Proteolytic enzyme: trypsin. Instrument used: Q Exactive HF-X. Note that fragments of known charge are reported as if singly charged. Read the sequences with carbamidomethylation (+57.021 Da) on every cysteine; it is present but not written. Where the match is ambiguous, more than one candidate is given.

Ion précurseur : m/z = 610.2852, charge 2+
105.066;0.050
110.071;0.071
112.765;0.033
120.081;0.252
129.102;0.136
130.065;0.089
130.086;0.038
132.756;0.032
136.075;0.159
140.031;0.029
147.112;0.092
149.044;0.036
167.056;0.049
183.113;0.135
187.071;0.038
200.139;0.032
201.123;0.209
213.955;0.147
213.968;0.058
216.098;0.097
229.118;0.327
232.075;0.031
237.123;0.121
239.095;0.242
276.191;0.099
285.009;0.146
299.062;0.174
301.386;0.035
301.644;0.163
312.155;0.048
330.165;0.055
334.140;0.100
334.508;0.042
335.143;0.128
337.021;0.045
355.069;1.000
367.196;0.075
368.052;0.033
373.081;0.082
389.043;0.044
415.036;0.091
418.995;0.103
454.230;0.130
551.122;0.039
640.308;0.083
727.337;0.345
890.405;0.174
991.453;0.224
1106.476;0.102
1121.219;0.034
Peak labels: 129.102 = y1-H2O | 130.086 = y1-NH3 | 136.075 = imm(Y) | 147.112 = y1 | 201.123 = a2 | 229.118 = b2 | 312.155 = b3-H2O | 330.165 = b3 | 367.196 = y3 | 454.230 = y4 | 640.308 = y5 | 727.337 = y6 | 890.405 = y7 | 991.453 = y8 | 1106.476 = y9
Candidates:
1. LDTYSWSGYK (0.99)
Mods: none
Chemical formula: C57H78N12O18
Calculated monoisotopic mass: 1218.5557 Da
Error: +0.1 ppm
Share of listed intensity explained: 36%
Bonds covered: 8 of 9
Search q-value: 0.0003
Stretches of unproven order: G8-Y9